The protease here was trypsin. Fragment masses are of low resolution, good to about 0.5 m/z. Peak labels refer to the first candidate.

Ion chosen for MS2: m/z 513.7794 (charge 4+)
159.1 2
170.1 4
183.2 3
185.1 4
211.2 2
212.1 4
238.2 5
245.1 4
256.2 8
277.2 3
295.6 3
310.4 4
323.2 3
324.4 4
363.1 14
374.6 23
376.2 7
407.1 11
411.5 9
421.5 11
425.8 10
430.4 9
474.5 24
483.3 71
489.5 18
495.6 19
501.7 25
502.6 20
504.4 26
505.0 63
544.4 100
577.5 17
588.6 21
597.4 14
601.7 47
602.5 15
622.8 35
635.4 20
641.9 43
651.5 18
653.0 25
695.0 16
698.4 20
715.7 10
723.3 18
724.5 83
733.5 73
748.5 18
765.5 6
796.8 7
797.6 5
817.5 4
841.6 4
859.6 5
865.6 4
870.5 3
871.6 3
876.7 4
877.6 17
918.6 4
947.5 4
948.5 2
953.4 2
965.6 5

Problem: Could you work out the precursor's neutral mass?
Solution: Applying (m/z − 1.00728) × 4 yields 2051.088 Da.

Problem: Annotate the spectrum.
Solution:
y2 256.2
y7 748.5
y8 877.6
y10^2 544.4
y11^2 601.7
y12^2 651.5
y13^2 695.0
y15^2 796.8
y16^2 865.6
y16^3 577.5
y17^3 622.8
b2 323.2
b6^2 376.2
b7^2 425.8
b8 965.6
b8^2 483.3
b10^2 588.6
b11^2 653.0
y2-H2O 238.2
y8-H2O 859.6
b8-H2O 947.5

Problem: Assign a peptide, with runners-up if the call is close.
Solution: WK(+8.01)HFGSVDPIEGTK(+8.01)PTTK(+8.01)
Assignment confidence: very high

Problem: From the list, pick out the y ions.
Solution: y2, y7, y8, y10, y11, y12, y13, y15, y16 and y17.

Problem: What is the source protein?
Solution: GTP cyclohydrolase FolE2 (folE2, A6QEL9), residues 13 to 30.

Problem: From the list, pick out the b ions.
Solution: b2, b6, b7, b8, b10 and b11.

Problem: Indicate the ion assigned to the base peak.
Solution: What appears at m/z 544.4 is y10^2, namely the last 10 residues (PIEGTKPTTK), charge 2+.